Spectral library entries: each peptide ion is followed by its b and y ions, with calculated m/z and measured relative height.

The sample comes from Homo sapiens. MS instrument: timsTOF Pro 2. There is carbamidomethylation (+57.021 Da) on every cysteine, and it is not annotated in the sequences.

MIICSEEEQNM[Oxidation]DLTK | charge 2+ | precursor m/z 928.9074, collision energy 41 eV
1499.599 / 292 y12; 1252.536 / 388 y10; 1123.494 / 241 y9; 1120.465 / 278 b9; 994.451 / 241 y8; 992.406 / 164 b8; 865.408 / 391 y7; 863.364 / 363 b7
737.350 / 496 y6; 734.321 / 292 b6; 623.307 / 414 y5; 605.279 / 340 b5; 518.247 / 1000 b4; 476.271 / 272 y4; 361.245 / 391 y3; 358.216 / 541 b3
245.132 / 493 b2

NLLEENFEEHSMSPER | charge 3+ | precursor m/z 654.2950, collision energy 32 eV
1101.463 / 414 y9; 923.917 / 464 y15²⁺; 867.375 / 536 y14²⁺; 810.833 / 1000 y13²⁺; 746.312 / 881 y12²⁺; 706.319 / 403 y6; 681.791 / 420 y11²⁺; 619.287 / 292 y5
488.246 / 742 y4; 341.218 / 505 b3; 228.134 / 359 b2

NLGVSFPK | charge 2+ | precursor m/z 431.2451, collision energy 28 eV
747.440 / 822 y7; 715.377 / 594 b7; 634.356 / 617 y6; 577.334 / 478 y5; 478.266 / 1000 y4; 391.234 / 645 y3; 285.156 / 422 b3; 244.166 / 556 y2

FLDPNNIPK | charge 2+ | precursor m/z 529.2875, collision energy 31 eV
911.462 / 147 b8; 910.499 / 204 y8; 797.415 / 1000 y7; 701.325 / 310 b6; 682.388 / 642 y6; 585.336 / 316 y5; 376.187 / 259 b3; 357.250 / 330 y3

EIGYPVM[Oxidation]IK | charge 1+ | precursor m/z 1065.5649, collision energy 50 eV
919.459 / 514 b8; 823.438 / 870 y7; 766.417 / 164 y6; 659.340 / 661 b6; 603.353 / 672 y5; 407.232 / 1000 y3

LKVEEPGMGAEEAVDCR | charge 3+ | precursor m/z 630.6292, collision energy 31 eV
1341.635 / 73 b13; 1270.598 / 158 b12; 1141.556 / 51 b11; 1137.466 / 130 y10; 1012.513 / 154 b10; 1006.426 / 282 y9; 949.404 / 116 y8; 941.476 / 141 b9
884.455 / 486 b8; 878.367 / 161 y7; 858.384 / 146 b16²⁺; 753.414 / 334 b7; 749.325 / 673 y6; 720.856 / 212 b14²⁺; 696.393 / 192 b6; 671.321 / 201 b13²⁺
646.274 / 367 y12²⁺; 635.803 / 483 b12²⁺; 620.282 / 691 y5; 599.340 / 527 b5; 597.748 / 148 y11²⁺; 571.282 / 177 b11²⁺; 569.237 / 92 y10²⁺; 549.245 / 577 y4
506.760 / 202 b10²⁺; 471.242 / 245 b9²⁺; 470.297 / 146 b4; 450.177 / 1000 y3; 439.687 / 256 y7²⁺; 341.255 / 149 b3; 335.150 / 294 y2; 310.645 / 224 y5²⁺
242.186 / 201 b2